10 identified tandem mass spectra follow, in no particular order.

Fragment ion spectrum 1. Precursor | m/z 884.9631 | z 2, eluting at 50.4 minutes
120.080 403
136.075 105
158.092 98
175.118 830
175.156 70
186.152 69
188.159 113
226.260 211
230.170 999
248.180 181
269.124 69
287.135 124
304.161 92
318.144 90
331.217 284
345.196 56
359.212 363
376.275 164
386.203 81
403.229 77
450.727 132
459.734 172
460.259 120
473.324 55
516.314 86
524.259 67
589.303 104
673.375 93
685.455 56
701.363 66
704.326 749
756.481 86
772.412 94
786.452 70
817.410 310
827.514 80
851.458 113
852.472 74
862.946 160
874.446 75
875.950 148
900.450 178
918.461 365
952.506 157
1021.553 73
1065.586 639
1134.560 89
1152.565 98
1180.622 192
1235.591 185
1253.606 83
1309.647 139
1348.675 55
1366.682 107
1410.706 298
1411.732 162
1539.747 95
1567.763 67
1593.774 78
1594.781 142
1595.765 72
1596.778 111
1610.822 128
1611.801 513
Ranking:
1) [+229.1629]-ETEDITFSTLVER 99%
Mass error: +1.3 ppm
Backbone bonds with an ion: 11 of 12
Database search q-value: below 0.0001
Peaks accounted for: 120.080 [F immonium]; 158.092 [y(1)-NH3]; 175.118 [y(1)]; 230.170 [intact tag]; 287.135 [y(2)-NH3]; 304.161 [y(2)]; 331.217 [a(1)]; 359.212 [b(1)]; 386.203 [y(3)-NH3]; 403.229 [y(3)]; 460.259 [b(2)]; 516.314 [y(4)]; 589.303 [b(3)]; 704.326 [b(4)]; 817.410 [b(5)]; 851.458 [y(7)]; 875.950 [parent-H2O^2]; 900.450 [b(6)-H2O]; 918.461 [b(6)]; 952.506 [y(8)]; 1065.586 [y(9)]; 1134.560 [b(8)-H2O]; 1152.565 [b(8)]; 1180.622 [y(10)]; 1235.591 [b(9)-H2O]; 1253.606 [b(9)]; 1309.647 [y(11)]; 1348.675 [b(10)-H2O]; 1366.682 [b(10)]; 1410.706 [y(12)]; 1594.781 [b(12)]

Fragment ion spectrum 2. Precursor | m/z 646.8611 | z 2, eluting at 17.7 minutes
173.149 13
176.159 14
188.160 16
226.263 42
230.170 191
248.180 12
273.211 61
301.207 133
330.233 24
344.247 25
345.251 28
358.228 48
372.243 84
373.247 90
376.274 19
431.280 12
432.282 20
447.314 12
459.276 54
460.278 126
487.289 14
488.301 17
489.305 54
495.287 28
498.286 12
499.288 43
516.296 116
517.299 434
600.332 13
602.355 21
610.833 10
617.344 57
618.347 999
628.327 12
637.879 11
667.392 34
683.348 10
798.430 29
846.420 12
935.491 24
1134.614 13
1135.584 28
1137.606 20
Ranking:
1) [+229.1629]-QHMGYAK[+229.1629] 90%
Mass error: -2.8 ppm
Backbone bonds with an ion: 6 of 6
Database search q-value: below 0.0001
Peaks accounted for: 230.170 [intact tag]; 330.233 [a(1)]; 358.228 [b(1)]; 376.274 [y(1)]; 447.314 [y(2)]; 495.287 [b(2)]; 667.392 [y(4)]; 683.348 [b(4)]; 798.430 [y(5)]; 846.420 [b(5)]; 935.491 [y(6)]

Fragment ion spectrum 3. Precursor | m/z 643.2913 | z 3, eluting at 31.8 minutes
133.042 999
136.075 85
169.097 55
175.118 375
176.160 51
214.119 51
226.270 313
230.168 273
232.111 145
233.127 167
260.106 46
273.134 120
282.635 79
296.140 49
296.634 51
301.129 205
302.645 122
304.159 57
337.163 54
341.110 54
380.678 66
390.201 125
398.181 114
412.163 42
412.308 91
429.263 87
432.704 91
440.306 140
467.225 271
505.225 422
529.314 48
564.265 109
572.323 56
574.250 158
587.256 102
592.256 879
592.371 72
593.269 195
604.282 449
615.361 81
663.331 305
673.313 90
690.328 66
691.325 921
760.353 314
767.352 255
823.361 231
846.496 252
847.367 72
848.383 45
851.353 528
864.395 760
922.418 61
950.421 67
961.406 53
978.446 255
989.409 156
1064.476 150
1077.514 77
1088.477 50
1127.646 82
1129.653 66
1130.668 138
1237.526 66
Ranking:
1) [+229.1629]-C[+57.0215]DSVC[+57.0215]VNPYHYER 99%
Mass error: -1.8 ppm
Backbone bonds with an ion: 12 of 12
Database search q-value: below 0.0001
Peaks accounted for: 133.042 [C(cam) immonium]; 136.075 [Y immonium]; 175.118 [y(1)]; 214.119 [int. VN]; 230.168 [intact tag]; 232.111 [int. VC[+57.0215]-CO]; 260.106 [int. VC[+57.0215]]; 273.134 [int. YH-CO]; 301.129 [int. YH]; 302.645 [y(4)^2]; 304.159 [y(2)]; 390.201 [b(1)]; 398.181 [int. PYH]; 432.704 [y(6)^2]; 467.225 [y(3)]; 505.225 [b(2)]; 564.265 [a(3)]; 574.250 [b(3)-H2O]; 587.256 [y(4)-NH3]; 592.256 [b(3)]; 604.282 [y(4)]; 663.331 [a(4)]; 673.313 [b(4)-H2O]; 691.325 [b(4)]; 767.352 [y(5)]; 823.361 [a(5)]; 847.367 [y(6)-NH3]; 851.353 [b(5)]; 864.395 [y(6)]; 950.421 [b(6)]; 961.406 [y(7)-NH3]; 978.446 [y(7)]; 1064.476 [b(7)]; 1077.514 [y(8)]; 1237.526 [y(9)]

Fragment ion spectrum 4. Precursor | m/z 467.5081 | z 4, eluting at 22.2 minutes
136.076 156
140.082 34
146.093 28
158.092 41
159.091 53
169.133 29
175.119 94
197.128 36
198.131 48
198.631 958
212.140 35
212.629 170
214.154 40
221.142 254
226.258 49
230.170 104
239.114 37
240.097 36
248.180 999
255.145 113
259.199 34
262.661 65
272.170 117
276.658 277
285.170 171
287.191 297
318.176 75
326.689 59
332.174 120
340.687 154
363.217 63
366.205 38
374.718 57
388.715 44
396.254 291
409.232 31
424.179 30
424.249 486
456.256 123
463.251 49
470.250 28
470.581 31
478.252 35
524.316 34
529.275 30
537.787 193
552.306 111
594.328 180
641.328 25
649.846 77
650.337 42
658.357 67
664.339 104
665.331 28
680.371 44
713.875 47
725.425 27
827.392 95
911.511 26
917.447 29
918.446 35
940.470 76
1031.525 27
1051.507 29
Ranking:
1) [+229.1629]-HGQQC[+57.0215]LK[+229.1629]MPGPR 85%
2) something else 15%
Mass error: -4.8 ppm
Backbone bonds with an ion: 5 of 11
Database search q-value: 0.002
Peaks accounted for: 158.092 [y(1)-NH3]; 175.119 [y(1)]; 212.629 [b(2)^2]; 230.170 [intact tag]; 255.145 [y(2)-NH3]; 272.170 [y(2)]; 276.658 [b(3)^2]; 332.174 [b(4)-NH3^2]; 340.687 [b(4)^2]; 396.254 [a(2)]; 424.249 [b(2)]; 463.251 [parent-NH3^4]; 524.316 [a(3)]; 552.306 [b(3)]; 594.328 [y(8)^2]; 649.846 [y(9)-NH3^2]; 658.357 [y(9)^2]; 680.371 [b(4)]; 713.875 [y(10)-NH3^2]

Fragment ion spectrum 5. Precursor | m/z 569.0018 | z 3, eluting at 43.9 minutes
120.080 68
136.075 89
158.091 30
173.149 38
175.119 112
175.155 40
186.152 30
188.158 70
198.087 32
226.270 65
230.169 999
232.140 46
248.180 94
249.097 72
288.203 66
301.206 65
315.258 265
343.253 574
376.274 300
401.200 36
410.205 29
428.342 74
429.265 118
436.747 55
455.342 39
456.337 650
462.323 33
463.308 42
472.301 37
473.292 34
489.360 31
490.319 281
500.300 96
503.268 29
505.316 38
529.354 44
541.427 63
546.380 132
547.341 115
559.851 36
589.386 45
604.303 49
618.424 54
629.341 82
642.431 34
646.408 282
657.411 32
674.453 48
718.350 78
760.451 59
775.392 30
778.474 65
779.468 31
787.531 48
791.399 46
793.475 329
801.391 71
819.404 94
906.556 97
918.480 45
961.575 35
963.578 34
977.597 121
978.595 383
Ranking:
1) [+229.1629]-GDTTNTVLQGLK[+229.1629] 90%
Mass error: +0.7 ppm
Backbone bonds with an ion: 8 of 11
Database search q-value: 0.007
Peaks accounted for: 230.169 [intact tag]; 376.274 [y(1)]; 489.360 [y(2)]; 503.268 [b(3)]; 529.354 [y(3)-NH3]; 546.380 [y(3)]; 604.303 [b(4)]; 657.411 [y(4)-NH3]; 718.350 [b(5)]; 787.531 [y(5)]; 801.391 [b(6)-H2O]; 819.404 [b(6)]; 918.480 [b(7)]

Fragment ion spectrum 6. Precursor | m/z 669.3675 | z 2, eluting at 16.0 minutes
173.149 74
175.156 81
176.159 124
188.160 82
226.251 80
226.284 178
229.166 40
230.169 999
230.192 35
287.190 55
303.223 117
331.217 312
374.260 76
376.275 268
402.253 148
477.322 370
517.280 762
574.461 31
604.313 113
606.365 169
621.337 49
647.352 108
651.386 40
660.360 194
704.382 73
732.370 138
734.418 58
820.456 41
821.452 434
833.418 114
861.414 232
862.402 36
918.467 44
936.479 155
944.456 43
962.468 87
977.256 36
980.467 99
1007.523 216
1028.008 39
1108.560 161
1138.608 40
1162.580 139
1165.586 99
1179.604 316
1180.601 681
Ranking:
1) [+229.1629]-TADSQETK[+229.1629] 99%
Mass error: -2.7 ppm
Backbone bonds with an ion: 7 of 7
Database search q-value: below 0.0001
Peaks accounted for: 230.169 [intact tag]; 303.223 [a(1)]; 331.217 [b(1)]; 374.260 [a(2)]; 376.275 [y(1)]; 402.253 [b(2)]; 477.322 [y(2)]; 517.280 [b(3)]; 604.313 [b(4)]; 606.365 [y(3)]; 660.360 [parent-H2O^2]; 732.370 [b(5)]; 734.418 [y(4)]; 821.452 [y(5)]; 833.418 [a(6)]; 861.414 [b(6)]; 918.467 [y(6)-H2O]; 936.479 [y(6)]; 944.456 [b(7)-H2O]; 962.468 [b(7)]; 1007.523 [y(7)]

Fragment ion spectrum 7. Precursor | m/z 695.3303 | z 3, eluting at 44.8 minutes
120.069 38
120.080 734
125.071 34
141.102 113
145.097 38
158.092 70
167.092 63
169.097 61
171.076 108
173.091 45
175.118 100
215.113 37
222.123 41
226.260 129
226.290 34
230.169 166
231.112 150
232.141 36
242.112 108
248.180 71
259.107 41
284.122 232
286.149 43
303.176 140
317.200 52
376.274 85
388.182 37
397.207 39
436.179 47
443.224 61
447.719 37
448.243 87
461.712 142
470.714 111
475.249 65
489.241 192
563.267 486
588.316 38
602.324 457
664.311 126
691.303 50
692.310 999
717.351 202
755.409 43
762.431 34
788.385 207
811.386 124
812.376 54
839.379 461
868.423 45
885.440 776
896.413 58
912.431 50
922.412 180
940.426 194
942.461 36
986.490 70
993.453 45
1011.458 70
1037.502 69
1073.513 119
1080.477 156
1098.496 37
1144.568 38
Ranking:
1) [+229.1629]-SMDEFTASTPADLGEAGR 99%
Mass error: -1.9 ppm
Backbone bonds with an ion: 16 of 17
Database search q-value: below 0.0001
Peaks accounted for: 120.080 [F immonium]; 141.102 [int. PA-CO]; 145.097 [int. TA-CO]; 158.092 [y(1)-NH3]; 169.097 [int. PA]; 173.091 [int. TA]; 175.118 [y(1)]; 215.113 [y(2)-NH3]; 230.169 [intact tag]; 232.141 [y(2)]; 284.122 [int. PAD]; 286.149 [y(3)-NH3]; 303.176 [y(3)]; 317.200 [b(1)]; 397.207 [int. PADL]; 443.224 [y(9)^2]; 448.243 [b(2)]; 489.241 [y(5)]; 563.267 [b(3)]; 602.324 [y(6)]; 664.311 [a(4)]; 692.310 [b(4)]; 717.351 [y(7)]; 788.385 [y(8)]; 811.386 [a(5)]; 839.379 [b(5)]; 868.423 [y(9)-NH3]; 885.440 [y(9)]; 912.431 [a(6)]; 922.412 [b(6)-H2O]; 940.426 [b(6)]; 986.490 [y(10)]; 993.453 [b(7)-H2O]; 1011.458 [b(7)]; 1073.513 [y(11)]; 1080.477 [b(8)-H2O]; 1098.496 [b(8)]; 1144.568 [y(12)]

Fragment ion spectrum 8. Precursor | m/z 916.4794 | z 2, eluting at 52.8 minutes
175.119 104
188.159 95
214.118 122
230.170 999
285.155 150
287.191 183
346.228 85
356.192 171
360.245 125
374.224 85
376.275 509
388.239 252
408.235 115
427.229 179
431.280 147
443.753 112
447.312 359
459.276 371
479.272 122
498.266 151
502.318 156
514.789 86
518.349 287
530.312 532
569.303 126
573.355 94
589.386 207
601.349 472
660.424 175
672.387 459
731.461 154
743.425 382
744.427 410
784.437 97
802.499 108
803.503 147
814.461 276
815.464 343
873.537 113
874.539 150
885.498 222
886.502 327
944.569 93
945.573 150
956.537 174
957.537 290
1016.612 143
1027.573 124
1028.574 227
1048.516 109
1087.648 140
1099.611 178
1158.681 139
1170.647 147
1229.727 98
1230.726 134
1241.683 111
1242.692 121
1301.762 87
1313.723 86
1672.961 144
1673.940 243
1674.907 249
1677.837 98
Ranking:
1) [+229.1629]-GSPLAEGPQAFFPER 90%
Mass error: -1.4 ppm
Backbone bonds with an ion: 4 of 14
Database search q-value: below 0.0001
Peaks accounted for: 175.119 [y(1)]; 230.170 [intact tag]; 287.191 [b(1)]; 346.228 [a(2)]; 374.224 [b(2)]; 784.437 [b(6)]; 1048.516 [y(9)]

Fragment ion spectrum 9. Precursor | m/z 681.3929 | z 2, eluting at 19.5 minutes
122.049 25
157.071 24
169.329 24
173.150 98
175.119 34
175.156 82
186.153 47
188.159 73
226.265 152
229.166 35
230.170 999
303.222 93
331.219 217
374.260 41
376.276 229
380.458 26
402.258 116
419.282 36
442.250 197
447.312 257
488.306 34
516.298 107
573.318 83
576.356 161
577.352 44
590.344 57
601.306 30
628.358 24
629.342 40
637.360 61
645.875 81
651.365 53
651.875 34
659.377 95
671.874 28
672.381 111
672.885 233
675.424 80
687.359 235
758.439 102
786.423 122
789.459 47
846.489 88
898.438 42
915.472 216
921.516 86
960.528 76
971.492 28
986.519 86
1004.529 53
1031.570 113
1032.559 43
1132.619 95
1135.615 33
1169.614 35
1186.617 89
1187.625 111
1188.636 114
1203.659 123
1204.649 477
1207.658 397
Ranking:
1) [+229.1629]-TANGNVEAK[+229.1629] 99%
Mass error: -0.3 ppm
Backbone bonds with an ion: 8 of 8
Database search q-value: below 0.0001
Peaks accounted for: 230.170 [intact tag]; 303.222 [a(1)]; 331.219 [b(1)]; 374.260 [a(2)]; 376.276 [y(1)]; 402.258 [b(2)]; 447.312 [y(2)]; 488.306 [a(3)]; 516.298 [b(3)]; 573.318 [b(4)]; 576.356 [y(3)]; 672.381 [parent-H2O^2]; 672.885 [parent-NH3^2]; 675.424 [y(4)]; 687.359 [b(5)]; 758.439 [a(6)]; 786.423 [b(6)]; 789.459 [y(5)]; 846.489 [y(6)]; 898.438 [b(7)-NH3]; 915.472 [b(7)]; 960.528 [y(7)]; 986.519 [b(8)]; 1031.570 [y(8)]

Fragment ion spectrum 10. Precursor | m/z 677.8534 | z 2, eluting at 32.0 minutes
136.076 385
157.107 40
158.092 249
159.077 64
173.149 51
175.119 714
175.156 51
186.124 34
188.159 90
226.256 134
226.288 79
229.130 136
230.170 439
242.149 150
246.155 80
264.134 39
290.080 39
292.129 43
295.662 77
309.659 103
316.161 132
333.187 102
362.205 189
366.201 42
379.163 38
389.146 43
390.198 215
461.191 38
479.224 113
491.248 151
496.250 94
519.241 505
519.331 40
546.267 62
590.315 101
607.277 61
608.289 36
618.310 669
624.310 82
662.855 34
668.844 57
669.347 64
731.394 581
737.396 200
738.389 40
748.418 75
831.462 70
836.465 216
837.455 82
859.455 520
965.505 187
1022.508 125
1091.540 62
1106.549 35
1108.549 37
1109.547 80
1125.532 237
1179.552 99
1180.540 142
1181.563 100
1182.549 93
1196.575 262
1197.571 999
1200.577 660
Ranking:
1) [+229.1629]-C[+57.0215]EVLQYSAR 99%
Mass error: +0.6 ppm
Backbone bonds with an ion: 8 of 8
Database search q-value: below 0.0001
Peaks accounted for: 136.076 [Y immonium]; 157.107 [y(1)-H2O]; 158.092 [y(1)-NH3]; 159.077 [int. SA]; 175.119 [y(1)]; 229.130 [y(2)-NH3]; 230.170 [intact tag]; 242.149 [int. LQ]; 246.155 [y(2)]; 264.134 [int. QY-CO]; 292.129 [int. QY]; 316.161 [y(3)-NH3]; 333.187 [y(3)]; 362.205 [a(1)]; 379.163 [int. QYS]; 390.198 [b(1)]; 479.224 [y(4)-NH3]; 491.248 [a(2)]; 496.250 [y(4)]; 519.241 [b(2)]; 590.315 [a(3)]; 607.277 [y(5)-NH3]; 618.310 [b(3)]; 624.310 [y(5)]; 668.844 [parent-H2O^2]; 669.347 [parent-H2O^2+i]; 731.394 [b(4)]; 737.396 [y(6)]; 831.462 [a(5)]; 836.465 [y(7)]; 859.455 [b(5)]; 965.505 [y(8)]; 1022.508 [b(6)]; 1091.540 [b(7)-H2O]; 1109.547 [b(7)]

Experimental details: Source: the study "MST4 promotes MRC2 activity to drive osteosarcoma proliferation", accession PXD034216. Organism of origin: Homo sapiens. The sample: strain: SaOS-2; material: osteosarcoma cells; tmt mix: MST4 overexpression and empty vector control, three replicates each. Proteins were subjected to digestion with trypsin. Fragmentation was carried out by HCD, with Orbitrap Fusion as the instrument.